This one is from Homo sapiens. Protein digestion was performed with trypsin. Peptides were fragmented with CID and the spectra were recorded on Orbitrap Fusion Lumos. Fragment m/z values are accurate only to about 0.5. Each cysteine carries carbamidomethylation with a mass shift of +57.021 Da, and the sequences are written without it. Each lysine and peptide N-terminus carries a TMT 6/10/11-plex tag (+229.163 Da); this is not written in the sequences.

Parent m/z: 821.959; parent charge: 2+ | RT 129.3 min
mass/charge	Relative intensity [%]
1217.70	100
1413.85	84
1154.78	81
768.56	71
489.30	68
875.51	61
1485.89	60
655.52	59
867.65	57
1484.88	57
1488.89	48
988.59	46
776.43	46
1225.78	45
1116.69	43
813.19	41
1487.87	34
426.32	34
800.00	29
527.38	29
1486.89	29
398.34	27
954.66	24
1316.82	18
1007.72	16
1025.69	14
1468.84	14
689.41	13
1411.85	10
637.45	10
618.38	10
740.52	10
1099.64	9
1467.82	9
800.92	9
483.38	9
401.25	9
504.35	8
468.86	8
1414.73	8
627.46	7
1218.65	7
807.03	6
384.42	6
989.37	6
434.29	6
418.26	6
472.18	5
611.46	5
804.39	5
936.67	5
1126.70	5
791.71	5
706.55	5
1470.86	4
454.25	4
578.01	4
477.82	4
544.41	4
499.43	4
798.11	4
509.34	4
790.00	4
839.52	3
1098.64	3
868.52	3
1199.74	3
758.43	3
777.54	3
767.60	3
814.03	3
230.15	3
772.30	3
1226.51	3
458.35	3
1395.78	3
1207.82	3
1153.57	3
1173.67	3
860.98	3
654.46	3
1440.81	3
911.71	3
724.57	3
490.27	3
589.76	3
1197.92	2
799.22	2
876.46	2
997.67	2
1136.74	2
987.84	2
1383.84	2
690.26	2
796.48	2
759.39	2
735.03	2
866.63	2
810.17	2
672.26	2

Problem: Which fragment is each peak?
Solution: 418.26 -> y3 +WGR | 489.30 -> y4 +A | 618.38 -> y5 +E | 689.41 -> y6 +A | 776.43 -> y7 +S | 875.51 -> y8 +V | 988.59 -> y9 +I | 1116.69 -> y10 +Q | 1217.70 -> y11 +T | 1316.82 -> y12 +V | 426.32 -> b2 +PV | 527.38 -> b3 +T | 655.52 -> b4 +Q | 768.56 -> b5 +I | 867.65 -> b6 +V | 954.66 -> b7 +S | 1025.69 -> b8 +A | 1154.78 -> b9 +E | 1225.78 -> b10 +A | 1411.85 -> b11 +W | 1468.84 -> b12 +G | 401.25 -> y3-NH3 | 758.43 -> y7-H2O | 1098.64 -> y10-H2O | 1099.64 -> y10-NH3 | 1199.74 -> y11-H2O | 509.34 -> b3-H2O | 637.45 -> b4-H2O | 936.67 -> b7-H2O | 1007.72 -> b8-H2O | 1136.74 -> b9-H2O | 1207.82 -> b10-H2O | 398.34 -> a2 | 499.43 -> a3 | 627.46 -> a4 | 740.52 -> a5 | 997.67 -> a8 | 1126.70 -> a9 | 1383.84 -> a11 | 813.19 -> parent-H2O++ | 490.27 -> y4 13C | 690.26 -> y6 13C | 777.54 -> y7 13C | 868.52 -> b6 13C | 876.46 -> y8 13C | 1218.65 -> y11 13C

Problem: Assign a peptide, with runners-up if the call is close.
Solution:
1. PVTQIVSAEAWGR - 99%

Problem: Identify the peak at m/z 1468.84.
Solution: m/z: 1468.84 | Ion: b12 | Description: the first 12 residues (PVTQIVSAEAWG), charge 1+

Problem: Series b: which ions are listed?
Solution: b2, b3, b4, b5, b6, b7, b8, b9, b10, b11 and b12.

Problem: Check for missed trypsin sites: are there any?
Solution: None present.

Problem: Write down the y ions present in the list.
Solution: y3, y4, y5, y6, y7, y8, y9, y10, y11 and y12.